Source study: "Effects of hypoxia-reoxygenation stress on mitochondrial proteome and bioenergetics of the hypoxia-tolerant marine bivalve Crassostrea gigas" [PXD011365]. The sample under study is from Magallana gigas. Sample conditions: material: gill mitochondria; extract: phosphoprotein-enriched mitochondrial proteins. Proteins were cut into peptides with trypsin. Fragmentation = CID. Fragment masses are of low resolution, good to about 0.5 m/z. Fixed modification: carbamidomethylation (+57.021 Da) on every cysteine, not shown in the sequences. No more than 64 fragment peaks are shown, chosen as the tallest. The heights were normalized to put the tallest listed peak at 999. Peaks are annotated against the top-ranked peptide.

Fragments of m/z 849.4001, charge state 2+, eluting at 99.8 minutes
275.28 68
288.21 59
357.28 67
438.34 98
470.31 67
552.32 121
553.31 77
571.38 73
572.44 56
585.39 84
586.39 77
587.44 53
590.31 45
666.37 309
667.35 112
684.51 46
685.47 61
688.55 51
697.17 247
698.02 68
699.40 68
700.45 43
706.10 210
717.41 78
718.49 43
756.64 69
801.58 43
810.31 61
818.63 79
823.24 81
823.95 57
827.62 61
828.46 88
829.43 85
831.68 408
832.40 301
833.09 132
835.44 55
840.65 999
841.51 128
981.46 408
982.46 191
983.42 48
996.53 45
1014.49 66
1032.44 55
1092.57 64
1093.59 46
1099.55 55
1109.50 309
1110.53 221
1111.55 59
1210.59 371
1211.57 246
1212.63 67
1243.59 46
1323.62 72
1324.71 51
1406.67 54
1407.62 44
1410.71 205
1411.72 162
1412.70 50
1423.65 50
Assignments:
y3 275.28
b2 288.21
b3-18 357.28
y4 438.34
b4-18 470.31
y5 552.32
b5-18 571.38
y6 666.37
y6 isotope 667.35
y12-18^2+ 697.17
b6-18 699.40
y12^2+ 706.10
b6 717.41
b6 isotope 718.49
b7-18 828.46
y7-17 835.44
prec-18^2+ 840.65
y8 981.46
y8 isotope 982.46
b8-18 1014.49
b8 1032.44
y9-17 1092.57
y9-17 isotope 1093.59
y9 1109.50
y9 isotope 1110.53
y10 1210.59
y10 isotope 1211.57
b10-17 1243.59
y11 1323.62
y11 isotope 1324.71
b11-17 1406.67
b11-17 isotope 1407.62
y12 1410.71
y12 isotope 1411.72
b11 1423.65
Top hit: WTSLTQEWNNYGAK
Assignment confidence: high, 99%
PTMs: none
Theoretical neutral mass: 1696.7845 Da
Matched intensity: 69%
Cleavages seen: 9 of 13
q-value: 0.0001
From protein: EF-hand domain-containing protein (A0A8W8HVX8)
Organism: Magallana gigas
Observed mass: 1696.786 Da
Stretches of unproven order: W1-T2, E7-W8, G12-K14